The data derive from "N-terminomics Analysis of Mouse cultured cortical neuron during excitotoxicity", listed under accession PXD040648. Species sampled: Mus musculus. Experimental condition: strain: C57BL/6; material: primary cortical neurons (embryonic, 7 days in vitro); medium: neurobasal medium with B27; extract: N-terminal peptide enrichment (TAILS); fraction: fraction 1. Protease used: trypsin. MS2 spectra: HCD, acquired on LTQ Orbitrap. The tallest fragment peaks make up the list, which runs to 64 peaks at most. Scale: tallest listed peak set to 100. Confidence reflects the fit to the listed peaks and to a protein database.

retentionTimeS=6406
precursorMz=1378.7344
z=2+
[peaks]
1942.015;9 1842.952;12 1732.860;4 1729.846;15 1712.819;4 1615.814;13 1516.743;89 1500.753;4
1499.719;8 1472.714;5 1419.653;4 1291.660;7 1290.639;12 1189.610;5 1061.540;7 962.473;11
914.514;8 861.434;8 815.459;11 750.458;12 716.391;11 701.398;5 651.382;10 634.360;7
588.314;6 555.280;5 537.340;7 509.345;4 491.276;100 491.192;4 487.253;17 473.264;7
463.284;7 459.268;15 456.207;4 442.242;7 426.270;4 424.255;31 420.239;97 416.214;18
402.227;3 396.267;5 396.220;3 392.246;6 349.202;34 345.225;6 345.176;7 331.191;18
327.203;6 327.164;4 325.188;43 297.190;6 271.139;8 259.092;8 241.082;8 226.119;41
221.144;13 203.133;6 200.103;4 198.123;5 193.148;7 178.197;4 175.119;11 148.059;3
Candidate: [+32.0564]-STQAAPQVVLNVPETQVTC[+57.0215]LENGLR, probability 0.90
Modifications: a deuterated dimethyl label on the N-terminus and carbamidomethylation on C19; Elemental formula: C117H194[2H]4N34O40S; Theoretical neutral mass: 2755.4476 Da; Observed mass: 2755.454 Da
Fragment matches: 175.119 (y1), 193.148 (a2), 198.123 (internal-PQ-CO), 200.103 (internal-QA), 203.133 (b2-H2O), 221.144 (b2), 226.119 (internal-PQ), 271.139 (internal-QAA), 325.188 (internal-PQV), 327.203 (internal-QVV), 331.191 (b3-H2O), 345.225 (y3), 349.202 (b3), 392.246 (a4), 402.227 (b4-H2O), 420.239 (b4), 424.255 (internal-PQVV), 426.270 (internal-VVLN), 442.242 (y4-NH3), 456.207 (internal-PETQ), 459.268 (y4), 463.284 (a5), 473.264 (b5-H2O), 491.276 (b5), 537.340 (internal-PQVVL), 555.280 (internal-PETQV), 588.314 (y5), 651.382 (internal-PQVVLN), 701.398 (y6), 716.391 (b7), 815.459 (b8), 861.434 (y7), 914.514 (b9), 962.473 (y8), 1061.540 (y9), 1189.610 (y10), 1290.639 (y11), 1499.719 (y13-NH3), 1516.743 (y13), 1615.814 (y14), 1712.819 (y15-NH3), 1729.846 (y15), 1842.952 (y16), 1942.015 (y17)